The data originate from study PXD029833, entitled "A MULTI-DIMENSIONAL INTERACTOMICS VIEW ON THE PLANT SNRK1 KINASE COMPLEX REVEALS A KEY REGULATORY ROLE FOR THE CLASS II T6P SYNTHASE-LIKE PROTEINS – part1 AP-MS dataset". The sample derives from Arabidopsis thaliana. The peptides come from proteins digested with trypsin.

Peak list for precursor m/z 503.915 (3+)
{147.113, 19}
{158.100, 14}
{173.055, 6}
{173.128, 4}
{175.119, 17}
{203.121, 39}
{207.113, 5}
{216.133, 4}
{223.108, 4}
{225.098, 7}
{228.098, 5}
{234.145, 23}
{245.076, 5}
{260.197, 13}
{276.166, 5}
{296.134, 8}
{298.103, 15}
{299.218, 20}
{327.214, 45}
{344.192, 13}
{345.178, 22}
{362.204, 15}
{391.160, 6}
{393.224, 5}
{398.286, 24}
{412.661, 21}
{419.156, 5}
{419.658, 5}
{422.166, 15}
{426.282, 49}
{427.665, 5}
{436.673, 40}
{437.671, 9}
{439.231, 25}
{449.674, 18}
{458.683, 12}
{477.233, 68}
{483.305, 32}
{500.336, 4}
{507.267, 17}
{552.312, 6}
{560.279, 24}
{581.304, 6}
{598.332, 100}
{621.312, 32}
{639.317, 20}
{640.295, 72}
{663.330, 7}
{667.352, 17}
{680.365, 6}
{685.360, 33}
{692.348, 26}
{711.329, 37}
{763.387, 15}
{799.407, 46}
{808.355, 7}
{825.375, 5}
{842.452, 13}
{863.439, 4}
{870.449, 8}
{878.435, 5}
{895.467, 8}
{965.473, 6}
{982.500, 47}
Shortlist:
* RGIVGDSNAYDQSK [0.99]
Monoisotopic mass: 1508.7219 Da
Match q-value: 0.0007
Order not fixed by the main ion series: R1-I3
Fragment assignments: 147.113 y1; 234.145 y2; 362.204 y3; 477.233 y4; 640.295 y5; 711.329 y6; 825.375 y7; 327.214 b3; 426.282 b4; 483.305 b5; 598.332 b6; 685.360 b7; 799.407 b8; 870.449 b9; 216.133 y2-18; 344.192 y3-18; 345.178 y3-17; 808.355 y7-17; 581.304 b6-17; 667.352 b7-18; 299.218 a3; 398.286 a4; 842.452 a9; 173.055 internal GD
Further peaks fit a co-eluting peptide: EDAANNFAR, 2+, precursor 504.23. Ions: 175.119 y1; 245.076 b2; 393.224 y3; 507.267 y4; 621.312 y5; 692.348 y6; 763.387 y7